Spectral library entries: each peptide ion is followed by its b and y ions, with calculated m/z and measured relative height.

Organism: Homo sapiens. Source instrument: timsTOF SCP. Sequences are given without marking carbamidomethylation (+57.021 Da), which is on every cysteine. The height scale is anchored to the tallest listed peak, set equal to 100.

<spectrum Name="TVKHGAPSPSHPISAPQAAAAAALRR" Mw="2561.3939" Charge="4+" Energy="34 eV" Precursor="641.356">
<mz_values>438.240 466.277 523.299 548.323 583.841 586.378 594.336 598.812 627.357 655.354 683.899 728.453 732.426 778.421 799.490 875.473 882.463 892.998 962.505 985.040 998.585 1095.638</mz_values>
<intensity_values>29.6 12.4 15.6 37.6 54.3 26.3 34.4 25.8 40.3 21.0 44.1 24.2 100.0 27.4 36.5 11.3 28.5 36.0 12.4 29.0 21.0 22.6</intensity_values>
<label>"b9^2" "b4" "b5" "y11^2" "y12^2" "y5" "b6" "b12^2" "y13^2" "b13^2" "y14^2" "y7" "y15^2" "b8" "y8" "b9" "b18^2" "y18^2" "b10" "y20^2" "y10" "y11"</label>
</spectrum>

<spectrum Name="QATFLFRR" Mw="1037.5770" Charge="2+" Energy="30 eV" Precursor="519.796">
<mz_values>301.151 331.220 478.288 561.303 591.373 708.372 738.441 839.489 864.473</mz_values>
<intensity_values>22.0 43.4 37.1 49.7 21.4 100.0 13.8 23.9 14.5</intensity_values>
<label>"b3" "y2" "y3" "b5" "y4" "b6" "y5" "y6" "b7"</label>
</spectrum>

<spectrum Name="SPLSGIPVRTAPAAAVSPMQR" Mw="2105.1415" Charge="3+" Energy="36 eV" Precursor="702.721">
<mz_values>266.139 298.176 303.178 385.208 442.230 504.795 514.271 531.271 540.314 555.314 618.303 624.359 717.371 744.930 776.425 788.408 832.967 836.973 859.445 861.478 904.994 930.483 961.536 1098.572</mz_values>
<intensity_values>55.6 19.9 23.4 49.1 15.2 26.3 100.0 28.7 51.5 15.2 5.3 28.7 21.6 24.0 47.9 29.8 37.4 50.9 16.4 29.8 42.7 16.4 15.8 14.0</intensity_values>
<label>"y4^2" "b3" "y2" "b4" "b5" "b10^2" "y10^2" "y4" "b11^2" "b6" "y5" "b13^2" "y6" "b16^2" "y15^2" "y7" "y16^2" "b18^2" "y8" "y17^2" "y18^2" "y9" "y19^2" "y11"</label>
</spectrum>